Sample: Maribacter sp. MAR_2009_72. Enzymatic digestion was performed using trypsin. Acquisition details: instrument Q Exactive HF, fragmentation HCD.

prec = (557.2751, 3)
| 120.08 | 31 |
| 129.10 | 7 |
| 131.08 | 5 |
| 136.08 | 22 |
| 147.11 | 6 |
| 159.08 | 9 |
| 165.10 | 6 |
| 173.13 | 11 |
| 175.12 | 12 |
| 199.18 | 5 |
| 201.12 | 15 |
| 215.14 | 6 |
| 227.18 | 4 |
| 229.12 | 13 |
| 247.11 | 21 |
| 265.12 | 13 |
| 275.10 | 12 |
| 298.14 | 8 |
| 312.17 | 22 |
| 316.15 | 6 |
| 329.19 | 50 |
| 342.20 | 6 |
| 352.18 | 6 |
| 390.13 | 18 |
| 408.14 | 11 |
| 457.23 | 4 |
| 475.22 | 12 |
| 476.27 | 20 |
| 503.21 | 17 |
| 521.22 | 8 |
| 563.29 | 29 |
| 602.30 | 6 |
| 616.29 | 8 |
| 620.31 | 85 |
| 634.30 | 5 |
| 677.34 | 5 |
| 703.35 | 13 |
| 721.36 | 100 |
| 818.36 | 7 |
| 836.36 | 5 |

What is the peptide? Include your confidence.
EYDLLDSITGSFPGR
Est. probability: 99%
Alternatives: n/a

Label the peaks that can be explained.
721.36: y7, 620.31: y6, 329.19: y3, 120.08: immonium F, 563.29: y5, 312.17: y3-NH3, 136.08: immonium Y, 476.27: y4, 390.13: b3-H2O, 503.21: b4-H2O, 201.12: internal SI, 703.35: y7-H2O, 229.12: internal DL, 265.12: a2, 275.10: b2-H2O, 175.12: y1, 408.14: b3, 173.13: internal SI-CO, 159.08: internal TG, 521.22: b4, 298.14: internal LDS-H2O, 818.36: b7-H2O, 342.20: internal DLL, 352.18: y7-H2O 2+, 215.14: internal IT, 316.15: internal LDS, 165.10: y3 2+, 602.30: y6-H2O, 199.18: internal LL-CO, 634.30: b5, 836.36: b7, 131.08: internal TG-CO, 457.23: internal DLLD, 227.18: internal LL

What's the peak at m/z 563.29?
Peak m/z 563.29 -> y5: the last 5 residues (SFPGR), charge 1+.